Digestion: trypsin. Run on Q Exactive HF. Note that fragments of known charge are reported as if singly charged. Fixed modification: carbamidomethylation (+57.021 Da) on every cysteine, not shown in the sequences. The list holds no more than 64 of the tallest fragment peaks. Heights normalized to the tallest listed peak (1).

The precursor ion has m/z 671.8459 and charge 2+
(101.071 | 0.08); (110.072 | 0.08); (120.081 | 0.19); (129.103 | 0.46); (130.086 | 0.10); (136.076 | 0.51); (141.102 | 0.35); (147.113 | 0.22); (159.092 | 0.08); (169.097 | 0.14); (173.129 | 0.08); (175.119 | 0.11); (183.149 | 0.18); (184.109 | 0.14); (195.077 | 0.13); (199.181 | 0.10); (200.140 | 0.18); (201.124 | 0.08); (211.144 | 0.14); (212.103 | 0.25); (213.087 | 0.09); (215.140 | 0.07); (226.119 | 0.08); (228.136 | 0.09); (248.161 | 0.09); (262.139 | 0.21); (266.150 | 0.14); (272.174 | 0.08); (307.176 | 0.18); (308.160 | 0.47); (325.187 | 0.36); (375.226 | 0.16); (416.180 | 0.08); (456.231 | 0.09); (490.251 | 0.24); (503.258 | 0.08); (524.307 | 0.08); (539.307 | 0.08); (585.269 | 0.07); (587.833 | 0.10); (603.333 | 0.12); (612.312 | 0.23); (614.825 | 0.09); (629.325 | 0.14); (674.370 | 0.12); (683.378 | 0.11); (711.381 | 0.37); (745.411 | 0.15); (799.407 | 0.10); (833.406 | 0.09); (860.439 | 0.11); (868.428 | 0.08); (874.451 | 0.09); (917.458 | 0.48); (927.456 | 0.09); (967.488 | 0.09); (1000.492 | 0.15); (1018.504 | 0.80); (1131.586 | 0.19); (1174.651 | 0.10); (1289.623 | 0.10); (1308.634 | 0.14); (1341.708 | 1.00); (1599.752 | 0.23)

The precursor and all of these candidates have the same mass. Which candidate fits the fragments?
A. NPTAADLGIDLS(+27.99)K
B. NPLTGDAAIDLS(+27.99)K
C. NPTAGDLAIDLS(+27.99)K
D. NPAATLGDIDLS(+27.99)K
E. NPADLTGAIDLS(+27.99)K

B fits best. Counting the matched b and y ions gives 8 for A, 14 for B, 9 for C, 8 for D and 9 for E.

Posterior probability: 90%
Marked peaks: [(147.113, "y1"), (262.139, "y2"), (375.226, "y3"), (490.251, "y4"), (603.333, "y5"), (674.370, "y6"), (745.411, "y7"), (860.439, "y8"), (917.458, "y9"), (1018.504, "y10"), (1131.586, "y11"), (614.825, "y12++"), (212.103, "b2"), (325.187, "b3"), (129.103, "y1-H2O"), (130.086, "y1-NH3"), (1000.492, "y10-H2O"), (195.077, "b2-NH3"), (307.176, "b3-H2O"), (308.160, "b3-NH3"), (184.109, "a2"), (183.149, "PL-CO internal"), (211.144, "PL internal"), (215.140, "LT internal")]